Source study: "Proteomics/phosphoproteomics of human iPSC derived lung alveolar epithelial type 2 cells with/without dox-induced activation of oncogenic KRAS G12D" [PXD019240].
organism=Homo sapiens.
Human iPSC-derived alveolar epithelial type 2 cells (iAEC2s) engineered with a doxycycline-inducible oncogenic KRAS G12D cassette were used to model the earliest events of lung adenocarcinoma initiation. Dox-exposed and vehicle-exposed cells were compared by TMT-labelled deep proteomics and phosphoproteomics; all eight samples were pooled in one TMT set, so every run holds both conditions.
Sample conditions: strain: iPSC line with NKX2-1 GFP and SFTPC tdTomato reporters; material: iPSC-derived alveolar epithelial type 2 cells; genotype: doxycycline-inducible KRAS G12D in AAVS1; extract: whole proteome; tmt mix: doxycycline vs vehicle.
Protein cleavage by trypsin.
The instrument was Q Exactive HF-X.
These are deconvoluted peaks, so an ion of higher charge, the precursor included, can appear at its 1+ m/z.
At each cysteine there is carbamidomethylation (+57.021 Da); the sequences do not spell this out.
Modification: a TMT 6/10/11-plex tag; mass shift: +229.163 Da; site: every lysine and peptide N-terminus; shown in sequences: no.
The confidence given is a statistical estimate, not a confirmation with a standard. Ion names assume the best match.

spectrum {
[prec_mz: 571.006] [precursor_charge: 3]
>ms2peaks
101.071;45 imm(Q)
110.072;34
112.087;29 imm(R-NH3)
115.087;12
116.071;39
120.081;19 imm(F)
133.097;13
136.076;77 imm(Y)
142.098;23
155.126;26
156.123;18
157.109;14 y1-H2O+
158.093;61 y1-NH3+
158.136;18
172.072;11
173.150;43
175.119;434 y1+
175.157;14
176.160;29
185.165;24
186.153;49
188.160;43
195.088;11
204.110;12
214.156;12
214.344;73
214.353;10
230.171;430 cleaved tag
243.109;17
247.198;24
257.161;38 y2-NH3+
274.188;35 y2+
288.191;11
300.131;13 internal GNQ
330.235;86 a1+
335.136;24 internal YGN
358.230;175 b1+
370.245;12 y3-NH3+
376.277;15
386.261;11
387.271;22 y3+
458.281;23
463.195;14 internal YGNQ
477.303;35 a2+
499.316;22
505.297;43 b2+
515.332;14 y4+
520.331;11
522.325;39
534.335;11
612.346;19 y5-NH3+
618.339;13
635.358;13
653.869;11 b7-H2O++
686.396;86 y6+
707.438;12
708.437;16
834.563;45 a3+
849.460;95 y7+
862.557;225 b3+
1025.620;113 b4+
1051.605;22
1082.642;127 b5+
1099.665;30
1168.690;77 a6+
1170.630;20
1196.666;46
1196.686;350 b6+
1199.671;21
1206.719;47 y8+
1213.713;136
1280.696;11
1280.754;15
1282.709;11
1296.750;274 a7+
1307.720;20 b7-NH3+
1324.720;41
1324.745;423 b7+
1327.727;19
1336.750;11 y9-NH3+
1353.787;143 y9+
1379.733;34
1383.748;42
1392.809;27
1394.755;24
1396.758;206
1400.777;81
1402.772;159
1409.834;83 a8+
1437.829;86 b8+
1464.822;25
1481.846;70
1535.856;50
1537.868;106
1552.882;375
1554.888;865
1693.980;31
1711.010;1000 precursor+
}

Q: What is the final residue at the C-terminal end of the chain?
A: R, arginine.

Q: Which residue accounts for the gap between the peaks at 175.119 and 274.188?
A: The interval measures 99.069 and matches valine (V), residue mass 99.068.

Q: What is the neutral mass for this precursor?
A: Mass (neutral) 1709.996 Da, computed as (m/z − 1.00728) × 3.

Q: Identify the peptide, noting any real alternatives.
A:
  QFKYGNQLVR 0.99